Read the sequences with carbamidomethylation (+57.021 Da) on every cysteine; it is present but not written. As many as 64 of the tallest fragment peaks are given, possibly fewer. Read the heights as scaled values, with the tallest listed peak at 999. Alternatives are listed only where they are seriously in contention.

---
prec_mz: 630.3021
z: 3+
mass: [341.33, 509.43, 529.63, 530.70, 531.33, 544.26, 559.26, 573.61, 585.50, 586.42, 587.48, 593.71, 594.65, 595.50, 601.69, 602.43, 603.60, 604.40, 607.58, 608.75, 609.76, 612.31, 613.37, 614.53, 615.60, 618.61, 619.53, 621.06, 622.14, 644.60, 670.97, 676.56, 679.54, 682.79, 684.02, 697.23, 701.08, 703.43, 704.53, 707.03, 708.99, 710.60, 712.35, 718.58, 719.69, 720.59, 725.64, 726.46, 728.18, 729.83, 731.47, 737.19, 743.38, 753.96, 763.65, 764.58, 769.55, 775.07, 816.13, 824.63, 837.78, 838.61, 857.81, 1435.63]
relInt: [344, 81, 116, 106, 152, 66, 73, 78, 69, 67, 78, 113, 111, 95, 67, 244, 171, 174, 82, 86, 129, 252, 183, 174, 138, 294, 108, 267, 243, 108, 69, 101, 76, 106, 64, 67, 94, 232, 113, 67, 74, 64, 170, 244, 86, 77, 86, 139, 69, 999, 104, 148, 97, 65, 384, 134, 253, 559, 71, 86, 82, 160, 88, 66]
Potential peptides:
- NIQMVNENSGSTDARPR: moderate, 75%
Neutral mass: 1887.884 Da
Fragment assignments:
b10++: 544.26
b14++: 731.47
b16++: 857.81
y6-H2O+: 697.23

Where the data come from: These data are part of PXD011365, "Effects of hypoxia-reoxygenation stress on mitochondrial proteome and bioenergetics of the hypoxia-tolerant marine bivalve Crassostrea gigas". The sample was taken from Magallana gigas. Experimental condition: material: gill mitochondria; extract: phosphoprotein-enriched mitochondrial proteins. The sample was digested using trypsin. Low-resolution MS/MS; allow 0.5 m/z on fragment masses.